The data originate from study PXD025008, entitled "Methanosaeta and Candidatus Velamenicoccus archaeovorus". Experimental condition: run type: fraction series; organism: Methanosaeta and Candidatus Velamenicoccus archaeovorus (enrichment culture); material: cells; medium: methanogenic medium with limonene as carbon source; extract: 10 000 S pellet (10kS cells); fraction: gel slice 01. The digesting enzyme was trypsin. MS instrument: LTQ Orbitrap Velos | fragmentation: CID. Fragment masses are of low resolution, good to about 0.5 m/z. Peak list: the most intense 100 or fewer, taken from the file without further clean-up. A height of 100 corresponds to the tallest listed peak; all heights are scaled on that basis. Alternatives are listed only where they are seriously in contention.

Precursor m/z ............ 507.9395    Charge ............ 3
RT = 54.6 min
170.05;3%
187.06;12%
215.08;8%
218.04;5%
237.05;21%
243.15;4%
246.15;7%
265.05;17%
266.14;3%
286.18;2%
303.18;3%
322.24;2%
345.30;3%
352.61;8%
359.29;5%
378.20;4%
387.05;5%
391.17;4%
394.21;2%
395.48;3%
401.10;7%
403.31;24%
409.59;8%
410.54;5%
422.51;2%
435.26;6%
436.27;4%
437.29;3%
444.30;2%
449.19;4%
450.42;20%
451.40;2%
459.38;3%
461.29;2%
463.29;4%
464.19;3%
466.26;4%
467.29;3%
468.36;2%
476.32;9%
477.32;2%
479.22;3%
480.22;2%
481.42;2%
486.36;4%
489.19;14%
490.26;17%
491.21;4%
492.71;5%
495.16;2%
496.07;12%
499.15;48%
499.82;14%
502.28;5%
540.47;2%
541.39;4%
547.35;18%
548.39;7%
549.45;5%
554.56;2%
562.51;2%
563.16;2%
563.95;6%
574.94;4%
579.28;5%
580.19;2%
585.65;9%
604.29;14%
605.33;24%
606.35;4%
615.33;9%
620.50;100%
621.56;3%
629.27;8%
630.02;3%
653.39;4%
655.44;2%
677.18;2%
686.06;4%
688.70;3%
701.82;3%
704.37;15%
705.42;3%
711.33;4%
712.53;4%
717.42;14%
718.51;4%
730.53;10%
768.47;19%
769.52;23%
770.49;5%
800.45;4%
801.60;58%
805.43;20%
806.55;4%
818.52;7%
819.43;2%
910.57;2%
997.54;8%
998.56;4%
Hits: {"TYIEPLTVESLEK": "99%"}
Formula: C69H112N14O24; Calculated monoisotopic mass: 1520.7974 Da; Residues whose order the peaks leave open: T1-Y2, E4-P5, S10-K13
Annotated peaks: 237.05 a2, 265.05 b2, 352.61 y6(2+), 378.20 b3, 403.31 y7(2+), 409.59 b7(2+), 450.42 b8-18(2+), 476.32 y4, 477.32 y4 isotope, 489.19 b4-18, 604.29 b5, 605.33 y5, 606.35 y5 isotope, 620.50 y11-18(2+), 629.27 y11(2+), 704.37 y6, 705.42 y6 isotope, 717.42 b6, 718.51 b6 isotope, 800.45 b7-18, 805.43 y7, 806.55 y7 isotope, 818.52 b7, 819.43 b7 isotope